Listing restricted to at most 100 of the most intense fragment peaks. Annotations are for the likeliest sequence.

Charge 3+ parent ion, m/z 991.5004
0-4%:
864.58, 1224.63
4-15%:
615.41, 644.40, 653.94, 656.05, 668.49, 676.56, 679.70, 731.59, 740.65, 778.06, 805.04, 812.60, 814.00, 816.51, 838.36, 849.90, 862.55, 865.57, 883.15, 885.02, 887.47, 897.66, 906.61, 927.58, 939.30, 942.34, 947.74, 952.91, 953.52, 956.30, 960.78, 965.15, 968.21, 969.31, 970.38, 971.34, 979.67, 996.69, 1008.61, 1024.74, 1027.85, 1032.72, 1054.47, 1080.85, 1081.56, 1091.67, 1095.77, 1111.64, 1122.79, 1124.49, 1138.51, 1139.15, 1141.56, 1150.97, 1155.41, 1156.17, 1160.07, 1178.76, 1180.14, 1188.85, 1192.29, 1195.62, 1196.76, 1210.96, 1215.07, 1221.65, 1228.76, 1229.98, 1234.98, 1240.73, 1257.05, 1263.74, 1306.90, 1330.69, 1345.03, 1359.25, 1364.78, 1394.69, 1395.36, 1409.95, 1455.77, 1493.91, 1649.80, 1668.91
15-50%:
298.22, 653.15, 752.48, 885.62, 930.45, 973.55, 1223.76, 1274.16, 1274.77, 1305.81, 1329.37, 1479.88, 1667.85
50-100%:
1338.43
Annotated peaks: {"298.22": "y2", "615.41": "y5", "752.48": "y6", "865.57": "y7", "996.69": "y8", "1095.77": "y9", "1305.81": "y11", "1493.91": "y13", "805.04": "y14^2", "862.55": "y15^2", "1138.51": "y20^2", "1223.76": "y22^2", "1274.16": "y23^2", "1330.69": "y24^2", "1359.25": "y25^2", "906.61": "y25^3", "812.60": "b9", "1178.76": "b12", "1364.78": "b14", "1479.88": "b15", "740.65": "b15^2", "1667.85": "b17", "883.15": "b18^2", "1338.43": "b26^2", "1032.72": "b11-18", "1649.80": "b17-18", "1329.37": "b26-18^2", "885.62": "a10", "1394.69": "y26^2 or b27^2", "1306.90": "y11 iso1", "1668.91": "b17 iso1"}
Best match: ALAGLTGLDTHQADDGMPLVMLHTTDLR(+10.01)
How sure: 99%
Competing matches: -
Modified residues: a heavy SILAC label on R28
Monoisotopic mass: 2971.4771 Da
Mass error: +0.8 ppm
Bond coverage: 18 of 27
Protein: ribonucleoside-diphosphate reductase (nrdF, A0A0H3K6R4)
Position in protein: 53-80
Species: Staphylococcus aureus
Neutral mass: 2971.479 Da

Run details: The sample was sourced from Staphylococcus aureus subsp. aureus str. Newman. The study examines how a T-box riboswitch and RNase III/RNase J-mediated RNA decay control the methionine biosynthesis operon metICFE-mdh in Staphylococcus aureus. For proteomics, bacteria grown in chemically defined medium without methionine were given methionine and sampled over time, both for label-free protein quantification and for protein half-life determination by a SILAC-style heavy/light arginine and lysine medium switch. Peptides were produced with trypsin as the protease. Peptides were fragmented with CID. Expect fragment mass errors of up to 0.5 m/z.